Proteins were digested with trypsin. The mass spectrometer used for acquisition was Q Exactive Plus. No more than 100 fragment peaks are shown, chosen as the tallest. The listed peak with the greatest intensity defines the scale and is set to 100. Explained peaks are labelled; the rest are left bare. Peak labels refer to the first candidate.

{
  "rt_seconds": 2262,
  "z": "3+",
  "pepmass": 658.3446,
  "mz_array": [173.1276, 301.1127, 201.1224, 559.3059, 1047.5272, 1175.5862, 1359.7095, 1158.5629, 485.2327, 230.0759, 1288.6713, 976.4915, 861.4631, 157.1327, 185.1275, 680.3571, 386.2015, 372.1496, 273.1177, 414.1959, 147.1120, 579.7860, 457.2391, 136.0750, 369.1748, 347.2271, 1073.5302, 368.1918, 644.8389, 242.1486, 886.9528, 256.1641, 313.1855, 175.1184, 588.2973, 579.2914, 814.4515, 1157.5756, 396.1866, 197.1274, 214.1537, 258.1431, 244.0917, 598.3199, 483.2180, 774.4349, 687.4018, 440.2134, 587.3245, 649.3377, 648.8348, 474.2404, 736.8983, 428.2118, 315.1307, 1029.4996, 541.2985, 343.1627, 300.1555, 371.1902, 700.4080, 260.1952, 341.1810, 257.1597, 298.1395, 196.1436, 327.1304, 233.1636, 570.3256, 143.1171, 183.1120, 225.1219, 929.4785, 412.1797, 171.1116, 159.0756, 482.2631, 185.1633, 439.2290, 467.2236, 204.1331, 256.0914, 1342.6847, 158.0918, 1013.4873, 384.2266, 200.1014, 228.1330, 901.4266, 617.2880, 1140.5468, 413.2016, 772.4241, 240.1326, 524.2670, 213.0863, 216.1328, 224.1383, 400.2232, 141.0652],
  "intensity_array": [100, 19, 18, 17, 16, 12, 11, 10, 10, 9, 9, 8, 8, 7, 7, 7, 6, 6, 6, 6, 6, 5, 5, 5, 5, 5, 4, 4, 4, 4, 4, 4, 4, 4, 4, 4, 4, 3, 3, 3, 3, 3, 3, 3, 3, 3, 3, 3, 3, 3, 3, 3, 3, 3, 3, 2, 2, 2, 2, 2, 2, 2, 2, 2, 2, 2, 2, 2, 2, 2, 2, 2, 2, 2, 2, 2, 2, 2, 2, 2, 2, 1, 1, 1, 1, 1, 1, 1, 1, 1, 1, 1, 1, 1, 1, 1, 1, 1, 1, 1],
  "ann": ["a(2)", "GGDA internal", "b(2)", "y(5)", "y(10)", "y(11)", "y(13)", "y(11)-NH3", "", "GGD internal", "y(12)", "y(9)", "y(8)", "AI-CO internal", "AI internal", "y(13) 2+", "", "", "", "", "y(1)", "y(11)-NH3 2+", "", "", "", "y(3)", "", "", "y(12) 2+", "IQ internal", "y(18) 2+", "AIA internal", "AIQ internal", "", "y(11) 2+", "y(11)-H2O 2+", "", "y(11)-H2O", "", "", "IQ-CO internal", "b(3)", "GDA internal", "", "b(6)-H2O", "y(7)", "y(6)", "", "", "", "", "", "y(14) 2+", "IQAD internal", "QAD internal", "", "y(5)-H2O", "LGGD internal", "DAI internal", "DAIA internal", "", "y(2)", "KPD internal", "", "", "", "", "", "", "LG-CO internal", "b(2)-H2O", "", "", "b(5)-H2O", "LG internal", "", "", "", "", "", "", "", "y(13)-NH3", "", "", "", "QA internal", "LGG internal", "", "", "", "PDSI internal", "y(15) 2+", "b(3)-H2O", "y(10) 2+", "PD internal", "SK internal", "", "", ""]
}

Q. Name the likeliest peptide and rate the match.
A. SLGGDAIAIQADSSKPDSIK, 99%